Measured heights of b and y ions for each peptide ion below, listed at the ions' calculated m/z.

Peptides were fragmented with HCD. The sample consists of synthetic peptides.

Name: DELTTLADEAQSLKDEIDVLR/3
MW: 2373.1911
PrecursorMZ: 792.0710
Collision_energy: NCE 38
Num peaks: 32
175.119 13 y1
245.077 100 b2
288.203 5 y2
358.161 16 b3
387.271 28 y3
459.209 6 b4
494.277 2 y8^2
502.298 7 y4
550.819 1 y9^2
560.256 1 b5
594.335 2 y10^2
615.382 7 y5
658.364 2 y11^2
673.340 1 b6
693.883 7 y12^2
744.425 13 y6
758.404 6 y13^2
815.918 6 y14^2
851.436 15 y15^2
859.452 18 y7
907.978 6 y16^2
958.502 7 y17^2
987.547 17 y8
1009.026 4 y18^2
1065.568 1 y19^2
1100.631 9 y9
1187.663 18 y10
1315.722 7 y11
1386.759 6 y12
1515.801 2 y13
1630.828 3 y14
1701.865 2 y15

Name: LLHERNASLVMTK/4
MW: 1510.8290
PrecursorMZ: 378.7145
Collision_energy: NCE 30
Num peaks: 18
147.113 38 y1
190.104 1 y3^2
227.175 3 b2
239.638 1 y4^2
248.160 39 y2
364.234 5 b3
379.201 100 y3
382.214 10 b6^2
417.733 24 b7^2
429.228 1 y11^3
461.249 45 b8^2
478.269 7 y4
517.791 4 b9^2
591.353 1 y5
763.421 1 b6
834.458 1 b7
921.490 16 b8
1034.574 3 b9

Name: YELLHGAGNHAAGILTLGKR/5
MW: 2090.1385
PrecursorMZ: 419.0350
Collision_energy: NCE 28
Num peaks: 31
175.119 28 y1
180.621 5 y3^2
237.163 22 y4^2
287.687 13 y5^2
293.113 24 b2
303.214 7 y2
344.229 11 y6^2
360.235 100 y3
364.846 10 b10^3
379.568 4 y11^3
400.771 5 y7^2
406.197 9 b3
429.282 14 y8^2
431.211 17 b13^3
464.801 40 y9^2
473.319 69 y4
479.276 24 y15^3
500.319 9 y10^2
519.281 8 b4
524.962 24 y16^3
546.765 8 b10^2
562.657 7 y17^3
574.367 77 y5
582.283 5 b11^2
617.802 4 b12^2
646.313 37 b13^2
687.451 22 y6
702.855 15 b14^2
718.410 8 y15^2
857.557 11 y8
928.594 5 y9

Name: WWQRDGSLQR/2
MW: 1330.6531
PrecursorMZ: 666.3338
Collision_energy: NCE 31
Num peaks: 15
175.119 71 y1
303.178 7 y2
373.166 20 b2
416.225 3 y7^2
480.254 9 y8^2
560.315 100 y5
573.294 15 y9^2
579.278 4 b9^2
657.326 67 b4
675.342 44 y6
772.353 70 b5
916.406 10 b7
959.502 3 y8
1029.490 23 b8
1157.549 48 b9

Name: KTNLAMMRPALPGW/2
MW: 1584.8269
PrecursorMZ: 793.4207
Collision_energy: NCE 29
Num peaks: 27
205.097 12 y1
230.150 9 b2
262.119 15 y2
344.193 5 b3
359.171 100 y3
457.277 9 b4
472.255 6 y4
522.278 2 b9^2
528.314 10 b5
557.797 4 b10^2
614.339 19 b11^2
640.345 6 y6
659.354 6 b6
662.865 7 b12^2
691.376 11 b13^2
790.395 2 b7
796.446 11 y7
927.487 19 y8
946.496 10 b8
1058.527 33 y9
1114.586 7 b10
1129.565 47 y10
1227.670 48 b11
1242.649 12 y11
1356.692 20 y12
1381.744 3 b13
1457.739 16 y13

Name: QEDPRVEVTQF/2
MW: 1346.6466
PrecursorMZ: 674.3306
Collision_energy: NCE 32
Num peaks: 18
166.086 48 y1
258.108 17 b2
294.145 32 y2
373.135 11 b3
395.193 14 y3
427.704 4 b7^2
477.238 7 b8^2
527.762 12 b9^2
591.791 6 b10^2
626.289 2 b5
725.358 3 b6
854.400 43 b7
953.469 45 b8
975.526 100 y8
1054.516 45 b9
1090.553 9 y9
1182.575 13 b10
1219.595 3 y10

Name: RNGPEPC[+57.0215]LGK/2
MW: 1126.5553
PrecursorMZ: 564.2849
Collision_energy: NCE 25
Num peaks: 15
147.113 36 y1
204.134 65 y2
271.151 5 b2
317.218 18 y3
406.179 16 b7^2
462.721 7 b8^2
491.232 15 b9^2
554.268 100 b5
574.302 81 y5
800.397 5 y7
811.352 33 b7
857.419 6 y8
924.436 53 b8
971.461 4 y9
981.457 33 b9